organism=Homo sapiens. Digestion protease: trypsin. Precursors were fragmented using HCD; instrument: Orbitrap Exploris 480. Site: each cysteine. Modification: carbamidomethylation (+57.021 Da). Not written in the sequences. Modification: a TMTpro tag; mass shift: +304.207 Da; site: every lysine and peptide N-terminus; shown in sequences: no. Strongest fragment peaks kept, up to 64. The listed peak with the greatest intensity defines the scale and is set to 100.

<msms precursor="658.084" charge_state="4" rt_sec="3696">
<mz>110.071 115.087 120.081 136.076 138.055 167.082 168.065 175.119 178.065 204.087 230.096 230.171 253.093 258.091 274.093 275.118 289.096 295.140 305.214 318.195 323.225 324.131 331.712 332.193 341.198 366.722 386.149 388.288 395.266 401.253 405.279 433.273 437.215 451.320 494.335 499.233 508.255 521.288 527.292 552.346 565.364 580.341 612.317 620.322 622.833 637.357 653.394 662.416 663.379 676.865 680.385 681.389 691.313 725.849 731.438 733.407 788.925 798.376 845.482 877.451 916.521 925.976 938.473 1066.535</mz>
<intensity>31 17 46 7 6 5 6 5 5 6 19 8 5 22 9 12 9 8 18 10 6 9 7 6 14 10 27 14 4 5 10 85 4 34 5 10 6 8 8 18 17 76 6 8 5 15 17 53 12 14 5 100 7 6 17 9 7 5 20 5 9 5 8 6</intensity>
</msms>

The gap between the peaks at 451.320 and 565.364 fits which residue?
The residue mass of asparagine (N) is 114.043, which matches the gap of 114.044.

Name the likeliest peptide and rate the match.
QFTPCQLLADHANS[Phospho]PNK, 0.99

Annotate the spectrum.
110.07: imm H, 120.08: imm F, 230.10: internal PC-CO, 253.09: internal DH, 258.09: internal PC, 289.10: internal CQ, 305.21: cleaved tag, 324.13: internal ADH, 331.71: y3++, 386.15: internal PCQ, 405.28: a1, 433.27: b1, 437.22: internal LADH, 451.32: y1, 499.23: y6-NH3++, 527.29: y7-H3PO4++, 552.35: a2, 565.36: y2, 580.34: b2, 612.32: internal PCQLL, 620.32: y9-H3PO4++, 653.39: a3, 662.42: y3, 663.38: b3-H2O, 676.87: y10-H3PO4++, 681.39: b3, 725.85: y10++, 731.44: y4-H3PO4, 733.41: y11-H3PO4++, 845.48: y5-H3PO4, 877.45: y13-H3PO4++, 916.52: y6-H3PO4, 925.98: y14-H3PO4++, 938.47: b5, 1066.54: b6

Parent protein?
Trifunctional enzyme subunit alpha, mitochondrial (HADHA, P40939), residues 743 to 759.

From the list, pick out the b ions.
b1, b2, b3, b5 and b6.

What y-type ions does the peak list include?
y1, y2, y3 and y10.

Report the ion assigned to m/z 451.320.
It is y1 at m/z 451.320: the last residue (K), charge 1+.